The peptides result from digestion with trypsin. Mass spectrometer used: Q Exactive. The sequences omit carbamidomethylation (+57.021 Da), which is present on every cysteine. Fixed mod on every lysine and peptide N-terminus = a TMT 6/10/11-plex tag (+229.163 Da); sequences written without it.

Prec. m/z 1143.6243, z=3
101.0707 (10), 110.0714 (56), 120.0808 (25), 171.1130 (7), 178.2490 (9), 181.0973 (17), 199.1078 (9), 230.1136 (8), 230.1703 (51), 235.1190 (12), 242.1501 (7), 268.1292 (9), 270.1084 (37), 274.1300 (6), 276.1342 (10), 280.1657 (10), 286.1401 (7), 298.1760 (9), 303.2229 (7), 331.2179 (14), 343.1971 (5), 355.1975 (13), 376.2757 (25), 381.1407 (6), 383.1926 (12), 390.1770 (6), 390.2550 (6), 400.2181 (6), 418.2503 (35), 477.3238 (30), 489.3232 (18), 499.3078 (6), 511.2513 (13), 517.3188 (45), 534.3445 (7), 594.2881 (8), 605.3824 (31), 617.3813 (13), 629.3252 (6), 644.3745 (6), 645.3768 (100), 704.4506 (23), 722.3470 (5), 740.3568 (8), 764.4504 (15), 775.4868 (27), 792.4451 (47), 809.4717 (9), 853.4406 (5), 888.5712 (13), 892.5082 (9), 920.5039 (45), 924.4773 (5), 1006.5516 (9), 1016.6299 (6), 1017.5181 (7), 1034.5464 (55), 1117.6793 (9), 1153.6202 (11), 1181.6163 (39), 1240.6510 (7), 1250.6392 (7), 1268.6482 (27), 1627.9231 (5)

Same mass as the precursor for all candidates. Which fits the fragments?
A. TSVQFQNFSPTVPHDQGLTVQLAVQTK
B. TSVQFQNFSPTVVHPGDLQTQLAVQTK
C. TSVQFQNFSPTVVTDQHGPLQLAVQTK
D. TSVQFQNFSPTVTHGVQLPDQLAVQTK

Result: B, TSVQFQNFSPTVVHPGDLQTQLAVQTK. Matched b and y ions: 16 for A, 18 for B, 16 for C and 16 for D.

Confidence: 99%
What each peak is: 376.2757 -> y1, 477.3238 -> y2, 605.3824 -> y3, 704.4506 -> y4, 775.4868 -> y5, 888.5712 -> y6, 1016.6299 -> y7, 1117.6793 -> y8, 1627.9231 -> y13, 331.2179 -> b1, 418.2503 -> b2, 517.3188 -> b3, 645.3768 -> b4, 792.4451 -> b5, 920.5039 -> b6, 1034.5464 -> b7, 1181.6163 -> b8, 1268.6482 -> b9, 499.3078 -> b3-H2O, 1017.5181 -> b7-NH3, 1250.6392 -> b9-H2O, 303.2229 -> a1, 390.2550 -> a2, 489.3232 -> a3, 617.3813 -> a4, 764.4504 -> a5, 892.5082 -> a6, 1006.5516 -> a7, 1153.6202 -> a8, 1240.6510 -> a9, 171.1130 -> int(AV), 181.0973 -> int(PT-H2O), 199.1078 -> int(PT), 230.1136 -> int(QT), 235.1190 -> int(HP), 242.1501 -> int(LQ), 268.1292 -> int(SPT-H2O), 270.1084 -> int(PGD), 276.1342 -> int(QF), 280.1657 -> int(PTV-H2O), 286.1401 -> int(SPT), 298.1760 -> int(PTV), 343.1971 -> int(LQT), 383.1926 -> int(PGDL), 390.1770 -> int(FQN), 400.2181 -> int(AVQT), 511.2513 -> int(PGDLQ), 101.0707 -> imm(Q), 110.0714 -> imm(H), 120.0808 -> imm(F), 230.1703 -> tag ion